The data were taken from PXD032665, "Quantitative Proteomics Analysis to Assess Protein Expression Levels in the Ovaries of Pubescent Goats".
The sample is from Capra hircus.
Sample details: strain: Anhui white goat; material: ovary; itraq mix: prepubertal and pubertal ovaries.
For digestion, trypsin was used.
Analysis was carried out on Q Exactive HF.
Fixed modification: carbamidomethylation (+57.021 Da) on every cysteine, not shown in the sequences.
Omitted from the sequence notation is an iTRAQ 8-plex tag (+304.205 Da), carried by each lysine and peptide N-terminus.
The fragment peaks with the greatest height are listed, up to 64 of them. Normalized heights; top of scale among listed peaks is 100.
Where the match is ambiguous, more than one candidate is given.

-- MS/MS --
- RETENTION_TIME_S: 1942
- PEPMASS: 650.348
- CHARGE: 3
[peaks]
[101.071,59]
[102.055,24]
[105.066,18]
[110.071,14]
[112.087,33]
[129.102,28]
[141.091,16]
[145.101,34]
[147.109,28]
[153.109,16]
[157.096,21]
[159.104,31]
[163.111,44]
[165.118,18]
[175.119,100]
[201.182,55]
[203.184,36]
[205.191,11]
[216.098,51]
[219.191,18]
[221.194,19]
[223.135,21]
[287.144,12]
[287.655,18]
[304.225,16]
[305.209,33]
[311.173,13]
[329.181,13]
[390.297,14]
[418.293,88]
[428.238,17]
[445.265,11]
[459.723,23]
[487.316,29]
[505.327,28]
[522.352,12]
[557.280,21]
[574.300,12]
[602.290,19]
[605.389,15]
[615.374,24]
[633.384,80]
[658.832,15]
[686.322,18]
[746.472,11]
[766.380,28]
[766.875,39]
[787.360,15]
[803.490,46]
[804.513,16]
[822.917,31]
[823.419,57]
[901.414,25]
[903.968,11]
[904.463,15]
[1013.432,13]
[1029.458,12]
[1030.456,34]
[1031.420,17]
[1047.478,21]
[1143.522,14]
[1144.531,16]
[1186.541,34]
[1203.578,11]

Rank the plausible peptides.
LSQIGVENTEENRR - firm

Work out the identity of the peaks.
101.071 is immonium Q, 102.055 is immonium E, 112.087 is immonium R-NH3, 129.102 is internal GV-CO, 157.096 is internal GV, 175.119 is y1, 216.098 is internal SQ, 223.135 is y3++, 287.655 is y4++, 311.173 is internal SQI-H2O, 329.181 is internal SQI, 390.297 is a1, 418.293 is b1, 428.238 is y3-NH3, 445.265 is y3, 459.723 is y7++, 487.316 is b2-H2O, 505.327 is b2, 557.280 is y4-NH3, 574.300 is y4, 602.290 is y10++, 605.389 is a3, 615.374 is b3-H2O, 633.384 is b3, 658.832 is y11++, 686.322 is y5-NH3, 746.472 is b4, 766.380 is y13++, 766.875 is y13++ 13C, 787.360 is y6-NH3, 803.490 is b5, 901.414 is y7-NH3, 1029.458 is y8-H2O, 1030.456 is y8-NH3, 1047.478 is y8, 1186.541 is y10-NH3, 1203.578 is y10